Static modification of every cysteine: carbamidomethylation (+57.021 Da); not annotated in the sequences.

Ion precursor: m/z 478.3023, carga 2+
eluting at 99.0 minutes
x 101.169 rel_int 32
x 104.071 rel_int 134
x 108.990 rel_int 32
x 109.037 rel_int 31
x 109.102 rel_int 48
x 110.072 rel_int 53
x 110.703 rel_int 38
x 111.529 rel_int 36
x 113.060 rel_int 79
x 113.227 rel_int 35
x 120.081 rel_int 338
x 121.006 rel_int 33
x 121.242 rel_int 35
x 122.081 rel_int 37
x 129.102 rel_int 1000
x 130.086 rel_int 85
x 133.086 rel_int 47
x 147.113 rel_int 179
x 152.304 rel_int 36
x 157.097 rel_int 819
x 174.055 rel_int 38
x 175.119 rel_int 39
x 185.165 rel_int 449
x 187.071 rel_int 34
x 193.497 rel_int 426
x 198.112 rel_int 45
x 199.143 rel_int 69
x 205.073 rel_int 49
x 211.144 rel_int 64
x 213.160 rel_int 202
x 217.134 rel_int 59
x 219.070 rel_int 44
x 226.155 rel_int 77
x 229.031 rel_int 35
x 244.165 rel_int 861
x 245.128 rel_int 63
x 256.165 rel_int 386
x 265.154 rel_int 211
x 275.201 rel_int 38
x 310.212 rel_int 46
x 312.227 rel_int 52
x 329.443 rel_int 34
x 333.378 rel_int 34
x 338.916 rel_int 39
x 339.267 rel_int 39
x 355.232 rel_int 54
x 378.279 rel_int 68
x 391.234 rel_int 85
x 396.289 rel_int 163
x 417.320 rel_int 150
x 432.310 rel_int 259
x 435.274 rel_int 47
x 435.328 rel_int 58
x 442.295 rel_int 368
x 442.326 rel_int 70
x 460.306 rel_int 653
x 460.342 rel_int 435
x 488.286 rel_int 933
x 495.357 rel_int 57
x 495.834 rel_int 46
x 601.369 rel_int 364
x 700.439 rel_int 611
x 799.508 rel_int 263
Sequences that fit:
#1 [Carbamyl]-LVVLPFPK [near certain, 99%]
PTMs: carbamylation on the N-terminus; Formula: C48H78N10O10; Monoisotopic mass: 954.5902 Da; Intensity explained: 63%; Organism: Homo sapiens; Observed mass: 954.590 Da
Matched peaks:
x 101.169 rel_int 32 id none
x 104.071 rel_int 134 id none
x 108.990 rel_int 32 id none
x 109.037 rel_int 31 id none
x 109.102 rel_int 48 id none
x 110.072 rel_int 53 id none
x 110.703 rel_int 38 id none
x 111.529 rel_int 36 id none
x 113.060 rel_int 79 id none
x 113.227 rel_int 35 id none
x 120.081 rel_int 338 id F immonium
x 121.006 rel_int 33 id none
x 121.242 rel_int 35 id none
x 122.081 rel_int 37 id none
x 129.102 rel_int 1000 id a1
x 130.086 rel_int 85 id y1-NH3
x 133.086 rel_int 47 id none
x 147.113 rel_int 179 id y1
x 152.304 rel_int 36 id none
x 157.097 rel_int 819 id b1
x 174.055 rel_int 38 id none
x 175.119 rel_int 39 id none
x 185.165 rel_int 449 id int. VL-CO
x 187.071 rel_int 34 id none
x 193.497 rel_int 426 id none
x 198.112 rel_int 45 id none
x 199.143 rel_int 69 id int. VV
x 205.073 rel_int 49 id none
x 211.144 rel_int 64 id int. LP
x 213.160 rel_int 202 id int. VL
x 217.134 rel_int 59 id int. PF-CO
x 219.070 rel_int 44 id none
x 226.155 rel_int 77 id y2-H2O
x 229.031 rel_int 35 id none
x 244.165 rel_int 861 id y2
x 245.128 rel_int 63 id int. PF
x 256.165 rel_int 386 id b2
x 265.154 rel_int 211 id none
x 275.201 rel_int 38 id none
x 310.212 rel_int 46 id int. VLP
x 312.227 rel_int 52 id int. VVL
x 329.443 rel_int 34 id none
x 333.378 rel_int 34 id none
x 338.916 rel_int 39 id none
x 339.267 rel_int 39 id none
x 355.232 rel_int 54 id b3
x 378.279 rel_int 68 id none
x 391.234 rel_int 85 id y3
x 396.289 rel_int 163 id none
x 417.320 rel_int 150 id none
x 432.310 rel_int 259 id none
x 435.274 rel_int 47 id none
x 435.328 rel_int 58 id none
x 442.295 rel_int 368 id none
x 442.326 rel_int 70 id none
x 460.306 rel_int 653 id none
x 460.342 rel_int 435 id none
x 488.286 rel_int 933 id y4
x 495.357 rel_int 57 id none
x 495.834 rel_int 46 id none
x 601.369 rel_int 364 id y5
x 700.439 rel_int 611 id y6
x 799.508 rel_int 263 id y7

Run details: This one is from Homo sapiens. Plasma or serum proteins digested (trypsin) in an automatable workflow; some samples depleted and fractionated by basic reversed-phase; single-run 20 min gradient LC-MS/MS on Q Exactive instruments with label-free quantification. The sample: extract: depleted plasma, basic reversed-phase peptide fraction; fraction: 8. Cleavage enzyme: trypsin. The fragments were produced by HCD.